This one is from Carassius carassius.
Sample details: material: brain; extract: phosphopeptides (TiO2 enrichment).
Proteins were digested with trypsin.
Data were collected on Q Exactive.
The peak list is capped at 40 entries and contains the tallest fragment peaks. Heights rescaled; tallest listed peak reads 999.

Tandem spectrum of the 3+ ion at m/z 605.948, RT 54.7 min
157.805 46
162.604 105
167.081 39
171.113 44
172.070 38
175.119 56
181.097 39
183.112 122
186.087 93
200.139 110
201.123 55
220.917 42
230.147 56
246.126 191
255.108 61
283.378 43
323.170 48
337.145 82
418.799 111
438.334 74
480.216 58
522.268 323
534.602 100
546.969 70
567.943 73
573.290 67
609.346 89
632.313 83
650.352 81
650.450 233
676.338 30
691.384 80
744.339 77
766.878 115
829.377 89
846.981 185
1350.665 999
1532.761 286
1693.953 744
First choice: ANS[Phospho]LSNLEQEKPSYR, fairly confident, 85% or ANSLS[Phospho]NLEQEKPSYR, doubtful, 15%
The peaks do not settle the modification site.
Mods: phosphorylation on S3
Elemental formula: C73H119N22O30P
Theoretical neutral mass: 1814.8200 Da
Precursor neutral mass: 1814.822 Da
Interpreted peaks, taking the likeliest candidate:
175.119 y(1)+
522.268 y(4)+
632.313 y(10)++
1350.665 y(11)+
186.087 b(2)+
1532.761 y(13)-H3PO4+
766.878 y(13)-H3PO4++
255.108 b(3)-H3PO4+
573.290 p-H3PO4+++
183.112 LS-H2O internal
201.123 LS internal